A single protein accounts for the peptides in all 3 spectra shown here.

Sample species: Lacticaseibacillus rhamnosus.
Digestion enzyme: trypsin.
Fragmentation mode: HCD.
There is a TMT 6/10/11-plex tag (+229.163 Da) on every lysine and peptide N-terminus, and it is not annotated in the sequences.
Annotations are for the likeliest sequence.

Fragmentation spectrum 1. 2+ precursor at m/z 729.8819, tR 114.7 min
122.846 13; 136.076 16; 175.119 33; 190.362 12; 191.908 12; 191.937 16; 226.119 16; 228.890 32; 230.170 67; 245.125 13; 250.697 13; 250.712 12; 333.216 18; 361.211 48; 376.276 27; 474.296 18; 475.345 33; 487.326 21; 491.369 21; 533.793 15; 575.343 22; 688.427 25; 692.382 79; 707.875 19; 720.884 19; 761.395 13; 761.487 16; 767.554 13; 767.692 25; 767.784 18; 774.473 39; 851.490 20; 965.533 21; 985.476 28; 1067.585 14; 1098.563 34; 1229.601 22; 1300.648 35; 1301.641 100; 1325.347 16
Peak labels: y1+ +R at 175.119, y8+ at 985.476, y9+ +L at 1098.563, b1+ +M at 361.211, b2+ +L at 474.296, b3+ +T at 575.343, b4+ +L at 688.427, b5+ +Y at 851.490, b6+ +N at 965.533, y2-NH3+ at 245.125, a1+ at 333.216, parent-H2O++ at 720.884, immonium Y at 136.076, tag ion at 230.170
Best hit: MLTLYNTMSR
Match confidence: 90%

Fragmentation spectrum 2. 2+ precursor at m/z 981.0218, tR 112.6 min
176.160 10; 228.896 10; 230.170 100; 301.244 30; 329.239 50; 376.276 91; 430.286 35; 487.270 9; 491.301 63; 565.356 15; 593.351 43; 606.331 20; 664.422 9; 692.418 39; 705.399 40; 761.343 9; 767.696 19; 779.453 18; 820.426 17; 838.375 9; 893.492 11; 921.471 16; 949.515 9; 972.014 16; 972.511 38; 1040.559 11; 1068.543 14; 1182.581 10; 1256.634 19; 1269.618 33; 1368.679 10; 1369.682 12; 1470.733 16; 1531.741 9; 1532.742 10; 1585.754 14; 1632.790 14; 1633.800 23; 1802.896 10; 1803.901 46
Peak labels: y1+ +K at 376.276, y2+ +D at 491.301, y3+ +D at 606.331, y4+ +V at 705.399, y5+ +D at 820.426, y6+ +T at 921.471, y7+ +F at 1068.543, y8+ +N at 1182.581, y9+ +S at 1269.618, y10+ +V at 1368.679, y11+ +Y at 1531.741, y12+ +T at 1632.790, b1+ +V at 329.239, b2+ +T at 430.286, b3+ +Y at 593.351, b4+ +V at 692.418, b5+ +S at 779.453, b6+ +N at 893.492, b7+ +F at 1040.559, b9+ +TD at 1256.634, b11+ +VD at 1470.733, b12+ +D at 1585.754, a1+ at 301.244, a3+ at 565.356, a4+ at 664.422, parent-H2O++ at 972.014, parent-NH3++ at 972.511, tag ion at 230.170, y10+ isotope at 1369.682, y11+ isotope at 1532.742, y12+ isotope at 1633.800
Best hit: VTYVSNFTDVDDK
Match confidence: 99%

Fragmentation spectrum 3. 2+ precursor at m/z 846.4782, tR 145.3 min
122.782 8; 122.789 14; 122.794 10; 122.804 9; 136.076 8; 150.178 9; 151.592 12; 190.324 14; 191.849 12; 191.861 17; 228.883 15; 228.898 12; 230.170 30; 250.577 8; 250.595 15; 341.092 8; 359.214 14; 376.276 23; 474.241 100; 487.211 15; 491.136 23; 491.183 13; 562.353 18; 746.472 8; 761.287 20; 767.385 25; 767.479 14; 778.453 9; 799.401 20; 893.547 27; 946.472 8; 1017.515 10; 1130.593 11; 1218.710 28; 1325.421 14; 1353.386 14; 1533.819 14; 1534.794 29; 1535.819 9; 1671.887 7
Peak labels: y1+ +K at 376.276, y2+ +W at 562.353, y4+ +AL at 746.472, y5+ +F at 893.547, y8+ +PID at 1218.710, b1+ +E at 359.214, b2+ +D at 474.241, b5+ +PID at 799.401, b6+ +F at 946.472, b7+ +A at 1017.515, b8+ +L at 1130.593, tag ion at 230.170
Best hit: EDPIDFALWK
Match confidence: 99%

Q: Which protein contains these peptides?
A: Cysteine--tRNA ligase (cysS, A0AAP8IZH0).

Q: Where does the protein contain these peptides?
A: MLTLYNTMSR (1-10), VTYVSNFTDVDDK (61-73), EDPIDFALWK (179-188).

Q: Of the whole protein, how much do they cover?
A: Residues covered: 33; residues in the protein: 468; coverage: 7%.